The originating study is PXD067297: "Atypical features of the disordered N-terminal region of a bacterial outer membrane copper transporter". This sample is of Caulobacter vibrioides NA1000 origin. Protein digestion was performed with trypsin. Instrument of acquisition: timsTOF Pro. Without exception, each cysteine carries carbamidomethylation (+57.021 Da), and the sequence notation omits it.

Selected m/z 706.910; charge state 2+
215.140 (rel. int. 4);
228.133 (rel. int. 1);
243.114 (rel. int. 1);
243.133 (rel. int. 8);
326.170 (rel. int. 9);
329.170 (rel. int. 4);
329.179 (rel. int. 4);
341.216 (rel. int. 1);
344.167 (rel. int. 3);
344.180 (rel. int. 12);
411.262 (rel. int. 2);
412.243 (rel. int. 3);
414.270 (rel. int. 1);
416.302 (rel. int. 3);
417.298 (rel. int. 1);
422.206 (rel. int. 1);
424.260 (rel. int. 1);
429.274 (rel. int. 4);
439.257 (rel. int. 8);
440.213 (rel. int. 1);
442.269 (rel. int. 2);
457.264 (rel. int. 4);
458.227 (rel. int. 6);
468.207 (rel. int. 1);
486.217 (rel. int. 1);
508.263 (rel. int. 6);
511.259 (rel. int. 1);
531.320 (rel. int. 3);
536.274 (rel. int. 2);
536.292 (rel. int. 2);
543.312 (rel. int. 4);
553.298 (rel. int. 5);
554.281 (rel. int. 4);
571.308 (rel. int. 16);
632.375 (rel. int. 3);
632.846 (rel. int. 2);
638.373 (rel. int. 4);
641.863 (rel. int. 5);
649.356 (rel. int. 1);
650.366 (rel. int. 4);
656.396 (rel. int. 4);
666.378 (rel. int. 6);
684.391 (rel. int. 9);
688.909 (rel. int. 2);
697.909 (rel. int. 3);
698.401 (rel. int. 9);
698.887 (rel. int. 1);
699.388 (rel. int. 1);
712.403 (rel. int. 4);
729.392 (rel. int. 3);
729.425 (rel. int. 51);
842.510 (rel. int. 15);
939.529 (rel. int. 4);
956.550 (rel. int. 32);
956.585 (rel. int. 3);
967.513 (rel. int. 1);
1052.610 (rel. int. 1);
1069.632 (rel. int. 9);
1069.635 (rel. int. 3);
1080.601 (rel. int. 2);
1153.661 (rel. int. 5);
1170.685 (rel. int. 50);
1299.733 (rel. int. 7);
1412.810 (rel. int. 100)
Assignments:
215.140 a(2)
228.133 int IN
243.133 b(2)
326.170 b(3)-18
329.179 int TIN
341.216 int INI
344.180 b(3)
416.302 y(3)
429.274 a(4)
439.257 b(4)-18
442.269 int TINI
457.264 b(4)
458.227 int ETIN
531.320 y(4)
543.312 a(5)
553.298 b(5)-18
554.281 b(5)-17
571.308 b(5)
632.375 y(5)
650.366 y(11)(2+)
656.396 a(6)
666.378 b(6)-18
684.391 b(6)
697.909 prec-18(2+)
698.401 prec-17(2+)
712.403 y(6)-17
729.425 y(6)
842.510 y(7)
939.529 y(8)-17
956.550 y(8)
1052.610 y(9)-17
1069.635 y(9)
1153.661 y(10)-17
1170.685 y(10)
1299.733 y(11)
1412.810 prec
Proposed peptide: IETINIPTDKIR
Reliability: 0.99
Elemental formula: C62H109N17O20; Monoisotopic mass: 1411.8035 Da; Matched intensity: 86%; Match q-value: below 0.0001; From protein: Polyribonucleotide nucleotidyltransferase (pnp, B8GWZ0); Protein positions: 557-568; Species: Caulobacter vibrioides; Observed mass: 1411.805 Da; Order not fixed by the main ion series: K10-R12